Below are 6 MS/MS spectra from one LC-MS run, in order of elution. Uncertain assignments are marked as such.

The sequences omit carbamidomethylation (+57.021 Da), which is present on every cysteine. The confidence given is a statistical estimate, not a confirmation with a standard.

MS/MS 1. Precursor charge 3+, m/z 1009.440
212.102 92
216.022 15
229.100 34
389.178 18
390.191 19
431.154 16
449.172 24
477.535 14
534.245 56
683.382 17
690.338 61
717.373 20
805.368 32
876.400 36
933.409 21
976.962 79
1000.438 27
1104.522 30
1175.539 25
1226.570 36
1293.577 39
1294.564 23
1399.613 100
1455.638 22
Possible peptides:
1. PMPN[+0.9840]PNPNHPSSSGSFSDADLADGVSGGEGK [likely, 70%]
2. PMPNPNPN[+0.9840]HPSSSGSFSDADLADGVSGGEGK [long shot, 10%]
3. PMPNPN[+0.9840]PNHPSSSGSFSDADLADGVSGGEGK [long shot, 10%]
Protein: CD99 antigen (CD99, P14209); Residues: 75-105
Fragment assignments (best match): 212.10 -> PN internal, 229.10 -> b2, 390.19 -> y4, 534.25 -> y6, 690.34 -> y8, 805.37 -> y9, 876.40 -> y10, 933.41 -> y29^3+, 1000.44 -> b9, 1104.52 -> y12, 1175.54 -> y13, 1293.58 -> y27^2+, 1399.61 -> y29^2+

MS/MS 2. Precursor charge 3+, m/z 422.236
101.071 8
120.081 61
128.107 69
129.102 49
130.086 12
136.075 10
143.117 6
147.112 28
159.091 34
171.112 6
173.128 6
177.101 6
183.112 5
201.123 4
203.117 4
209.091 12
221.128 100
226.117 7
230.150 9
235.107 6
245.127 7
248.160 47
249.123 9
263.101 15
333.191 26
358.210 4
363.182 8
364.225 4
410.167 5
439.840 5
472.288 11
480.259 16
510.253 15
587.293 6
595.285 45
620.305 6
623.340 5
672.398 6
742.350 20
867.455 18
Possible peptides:
1. [+42.0106]-LNKPFLFDTK [near certain, 99%]
PTMs: acetylation on the N-terminus; Elemental formula: C61H93N13O16; Intensity explained: 46%; Protein: Calnexin (CANX, P27824); Residues: 135-144; Order taken from the database: L1-K3, P4-F5
Fragment assignments: 120.08 -> imm. F, 128.11 -> a1, 129.10 -> y1-H2O, 130.09 -> y1-NH3, 147.11 -> y1, 230.15 -> y2-H2O, 248.16 -> y2, 358.21 -> PFL internal, 363.18 -> y3, 510.25 -> y4, 620.31 -> PFLFD internal, 623.34 -> y5, 867.46 -> y7

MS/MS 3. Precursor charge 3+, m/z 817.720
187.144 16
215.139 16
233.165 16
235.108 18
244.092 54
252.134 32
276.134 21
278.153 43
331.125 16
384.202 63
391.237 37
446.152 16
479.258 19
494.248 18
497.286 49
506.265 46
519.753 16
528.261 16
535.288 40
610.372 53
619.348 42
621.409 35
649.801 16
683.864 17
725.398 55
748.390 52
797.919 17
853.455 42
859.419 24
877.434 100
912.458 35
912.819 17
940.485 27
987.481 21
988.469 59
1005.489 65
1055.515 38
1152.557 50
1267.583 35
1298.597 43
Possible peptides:
1. FVHLLDQSDQDFQEELDLMK isolated at M+1 [very likely, 90%]
PTMs: none; Elemental formula: C108H164N26O37S; Intensity explained: 80%; Protein: Ras GTPase-activating-like protein IQGAP1 (IQGAP1, P46940); Residues: 872-891; Order taken from the database: F1-H3, M19-K20
Fragment assignments: 244.09 -> DQ internal, 276.13 -> FQ internal, 278.15 -> y2, 331.13 -> DQS internal, 384.20 -> b3, 391.24 -> y3, 446.15 -> DQSD internal, 479.26 -> HLLD internal, 494.25 -> y8-H2O^2+, 497.29 -> b4, 506.27 -> y4, 528.26 -> b9^2+, 610.37 -> b5, 619.35 -> y5, 649.80 -> b11^2+, 725.40 -> b6, 748.39 -> y6, 853.46 -> b7, 859.42 -> y7-H2O, 877.43 -> y7, 940.49 -> b8, 987.48 -> y8-H2O, 988.47 -> y8-NH3, 1005.49 -> y8, 1055.52 -> b9, 1152.56 -> y9, 1267.58 -> y10, 1298.60 -> b11

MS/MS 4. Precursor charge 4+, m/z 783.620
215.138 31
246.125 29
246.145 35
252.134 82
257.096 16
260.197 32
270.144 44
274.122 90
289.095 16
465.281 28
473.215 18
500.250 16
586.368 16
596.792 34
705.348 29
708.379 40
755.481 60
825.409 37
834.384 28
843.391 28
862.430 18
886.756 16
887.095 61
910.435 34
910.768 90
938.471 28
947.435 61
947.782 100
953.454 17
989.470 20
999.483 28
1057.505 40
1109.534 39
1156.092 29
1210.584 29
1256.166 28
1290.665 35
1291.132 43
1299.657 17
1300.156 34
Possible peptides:
1. LCQALENGMHLVDISEFSSHDICDVLK isolated at M+1 [toss-up, 50%]
2. LCQALEN[+0.9840]GMHLVDISEFSSHDICDVLK [toss-up, 40%]
Protein: Rho GTPase-activating protein 29 (ARHGAP29, Q52LW3); Residues: 718-744
Fragment assignments (best match): 246.13 -> a2, 260.20 -> y2, 274.12 -> b2, 473.22 -> b4, 500.25 -> y8^2+, 705.35 -> y18^3+, 825.41 -> y14^2+, 862.43 -> y7, 886.76 -> y23^3+, 887.10 -> y23^3+ 13C, 910.44 -> y24^3+, 910.77 -> y24^3+ 13C, 999.48 -> y8, 1057.51 -> y18^2+

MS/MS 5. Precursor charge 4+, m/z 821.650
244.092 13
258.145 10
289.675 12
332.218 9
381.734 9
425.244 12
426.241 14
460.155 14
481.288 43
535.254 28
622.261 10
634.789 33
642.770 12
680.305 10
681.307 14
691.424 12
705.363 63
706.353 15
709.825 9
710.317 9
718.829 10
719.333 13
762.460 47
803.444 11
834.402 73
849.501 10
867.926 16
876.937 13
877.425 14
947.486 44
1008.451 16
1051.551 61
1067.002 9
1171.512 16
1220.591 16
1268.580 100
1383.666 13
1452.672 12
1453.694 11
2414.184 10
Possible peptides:
1. RPLNPLASGQGTSEENTFYSWLEGLCVEK isolated at M+1 [very likely, 90%]
PTMs: only the fixed ones; Elemental formula: C144H220N38O48S; Intensity explained: 51%; Protein: ERO1-like protein alpha (ERO1A, Q96HE7); Residues: 216-244; Order taken from the database: R1-N4, G9-T17, S20-W21, G24-L25, C26-K29
Fragment assignments: 244.09 -> EN internal, 258.15 -> y2-H2O, 289.68 -> b5^2+, 381.73 -> b7^2+, 425.24 -> b8^2+, 481.29 -> b4, 535.25 -> y4, 691.42 -> b6, 705.36 -> y6, 762.46 -> b7, 834.40 -> y7, 849.50 -> b8, 867.93 -> b17-H2O^2+, 876.94 -> b17^2+, 947.49 -> y8, 1067.00 -> b20-NH3^2+, 1220.59 -> y10, 1383.67 -> y11

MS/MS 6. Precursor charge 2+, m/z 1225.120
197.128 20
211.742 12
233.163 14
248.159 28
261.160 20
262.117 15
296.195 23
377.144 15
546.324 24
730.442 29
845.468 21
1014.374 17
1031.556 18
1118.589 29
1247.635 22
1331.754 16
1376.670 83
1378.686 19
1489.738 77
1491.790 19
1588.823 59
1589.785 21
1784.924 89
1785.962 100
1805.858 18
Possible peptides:
1. LFNDSSPVVLEESWDALNAITK isolated at M+1 [very likely, 90%]
PTMs: none; Elemental formula: C110H170N26O37; Intensity explained: 72%; Protein: Stalled ribosome sensor GCN1 (GCN1, Q92616); Residues: 2200-2221; Order taken from the database: L1-F2, N3-S6, P7-V8, A16-L17, N18-I20, T21-K22
Fragment assignments: 197.13 -> PV internal, 233.16 -> a2, 248.16 -> y2, 261.16 -> b2, 262.12 -> FN internal, 296.20 -> PVV internal, 377.14 -> FND internal, 546.32 -> y5, 730.44 -> y7, 845.47 -> y8, 1031.56 -> y9, 1118.59 -> y10, 1247.64 -> y11, 1376.67 -> y12, 1489.74 -> y13, 1588.82 -> y14, 1784.92 -> y16

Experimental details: The sample was prepared from Homo sapiens. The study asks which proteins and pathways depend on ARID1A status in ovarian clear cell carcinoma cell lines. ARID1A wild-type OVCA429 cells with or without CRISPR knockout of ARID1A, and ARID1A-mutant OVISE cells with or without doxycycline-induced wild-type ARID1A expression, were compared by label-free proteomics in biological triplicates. Cells lysed in SDS buffer, briefly run on NuPAGE gel, in-gel trypsin digestion; nanoACQUITY UPLC BEH C18 245 min gradient, Q Exactive Plus or HF, top-20 DDA; MaxQuant LFQ. Recorded for this sample: material: cultured cells; medium: RPMI 1640 with 10% fetal calf serum. The protease used was trypsin. Fragmented using HCD.